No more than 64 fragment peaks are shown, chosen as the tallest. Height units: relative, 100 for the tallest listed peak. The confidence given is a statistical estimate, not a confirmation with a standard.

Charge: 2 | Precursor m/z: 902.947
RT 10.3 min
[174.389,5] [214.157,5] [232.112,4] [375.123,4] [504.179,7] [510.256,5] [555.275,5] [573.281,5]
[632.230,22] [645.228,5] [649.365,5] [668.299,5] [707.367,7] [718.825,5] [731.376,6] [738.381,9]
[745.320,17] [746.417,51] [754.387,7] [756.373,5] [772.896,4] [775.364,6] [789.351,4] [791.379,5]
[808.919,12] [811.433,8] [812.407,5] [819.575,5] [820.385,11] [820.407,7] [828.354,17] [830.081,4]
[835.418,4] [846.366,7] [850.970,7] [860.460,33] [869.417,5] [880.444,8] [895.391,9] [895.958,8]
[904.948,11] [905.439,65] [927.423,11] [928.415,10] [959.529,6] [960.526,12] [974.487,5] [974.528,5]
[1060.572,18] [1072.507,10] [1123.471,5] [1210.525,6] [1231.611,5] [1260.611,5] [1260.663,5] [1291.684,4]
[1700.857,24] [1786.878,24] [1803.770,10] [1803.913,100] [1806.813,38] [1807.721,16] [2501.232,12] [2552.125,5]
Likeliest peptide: [Carbamidomethyl]-AMDQEITVNPQFVQK (prob. 0.35) / anything else (prob. 0.65)
Fragment matches: 649.365 [y5], 746.417 [y6], 860.460 [y7], 959.529 [y8], 1060.572 [y9], 632.230 [b5], 745.320 [b6], 846.366 [b7], 707.367 [y12-NH3++], 828.354 [b7-H2O], 927.423 [b8-H2O], 928.415 [b8-NH3], 232.112 [a2]

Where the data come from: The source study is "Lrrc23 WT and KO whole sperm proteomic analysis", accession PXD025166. Species sampled: Mus musculus. The sample: material: sperm; genotype: wild type; extract: urea lysate, trypsin digest. Proteins were cut into peptides with trypsin. The experiment used timsTOF Pro as its mass spectrometer.